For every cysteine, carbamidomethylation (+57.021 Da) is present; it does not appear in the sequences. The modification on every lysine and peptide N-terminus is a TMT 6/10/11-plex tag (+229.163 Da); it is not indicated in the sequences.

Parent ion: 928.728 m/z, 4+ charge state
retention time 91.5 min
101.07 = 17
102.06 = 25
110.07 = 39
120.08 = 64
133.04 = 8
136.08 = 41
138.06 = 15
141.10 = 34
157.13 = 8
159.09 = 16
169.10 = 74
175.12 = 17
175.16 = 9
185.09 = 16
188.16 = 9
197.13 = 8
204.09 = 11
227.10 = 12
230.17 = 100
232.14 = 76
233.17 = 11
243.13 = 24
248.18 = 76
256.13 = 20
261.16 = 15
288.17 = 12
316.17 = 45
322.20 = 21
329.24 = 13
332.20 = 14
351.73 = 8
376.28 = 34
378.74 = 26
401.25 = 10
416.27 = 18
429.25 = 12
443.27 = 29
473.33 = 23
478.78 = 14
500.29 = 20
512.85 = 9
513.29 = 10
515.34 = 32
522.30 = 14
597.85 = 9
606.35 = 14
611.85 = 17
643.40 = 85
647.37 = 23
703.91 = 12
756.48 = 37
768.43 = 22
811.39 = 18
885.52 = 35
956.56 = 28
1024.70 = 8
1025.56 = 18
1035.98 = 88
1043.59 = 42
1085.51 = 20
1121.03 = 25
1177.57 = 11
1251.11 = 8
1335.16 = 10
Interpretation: VSVQLEASPAFLAVPEKEQETYCICGN(+0.98)GR
Reliability: strong, 95%
Mods: deamidation on N27; Backbone bonds with an ion: 15 of 28; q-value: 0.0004; Species: Bos taurus; Precursor neutral mass: 3710.883 Da; Stretches of unproven order: P9-A10, P15-N27
Explained peaks:
101.07 = 17 "imm Q"
102.06 = 25 "imm E"
110.07 = 39 "?"
120.08 = 64 "imm F"
133.04 = 8 "imm C(cam)"
136.08 = 41 "imm Y"
138.06 = 15 "?"
141.10 = 34 "?"
157.13 = 8 "?"
159.09 = 16 "?"
169.10 = 74 "?"
175.12 = 17 "y1"
175.16 = 9 "?"
185.09 = 16 "?"
188.16 = 9 "?"
197.13 = 8 "?"
204.09 = 11 "?"
227.10 = 12 "?"
230.17 = 100 "cleaved tag"
232.14 = 76 "y2"
233.17 = 11 "?"
243.13 = 24 "?"
248.18 = 76 "?"
256.13 = 20 "int(ASP)"
261.16 = 15 "?"
288.17 = 12 "?"
316.17 = 45 "int(PAF)"
322.20 = 21 "?"
329.24 = 13 "b1"
332.20 = 14 "int(AFL)"
351.73 = 8 "?"
376.28 = 34 "?"
378.74 = 26 "?"
401.25 = 10 "?"
416.27 = 18 "b2"
429.25 = 12 "int(PAFL)"
443.27 = 29 "?"
473.33 = 23 "?"
478.78 = 14 "?"
500.29 = 20 "int(PAFLA)"
512.85 = 9 "?"
513.29 = 10 "?"
515.34 = 32 "b3"
522.30 = 14 "?"
597.85 = 9 "?"
606.35 = 14 "?"
611.85 = 17 "?"
643.40 = 85 "b4"
647.37 = 23 "?"
703.91 = 12 "?"
756.48 = 37 "b5"
768.43 = 22 "?"
811.39 = 18 "?"
885.52 = 35 "b6"
956.56 = 28 "b7"
1024.70 = 8 "?"
1025.56 = 18 "?"
1035.98 = 88 "y15 2+"
1043.59 = 42 "b8"
1085.51 = 20 "y16 2+"
1121.03 = 25 "y17 2+"
1177.57 = 11 "y18 2+"
1251.11 = 8 "y19 2+"
1335.16 = 10 "y21 2+"

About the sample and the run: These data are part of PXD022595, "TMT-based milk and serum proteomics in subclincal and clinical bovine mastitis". The sample under study is from Bos taurus. Sample details: material: serum. Proteins were subjected to digestion with trypsin. The peptides were measured on Q Exactive.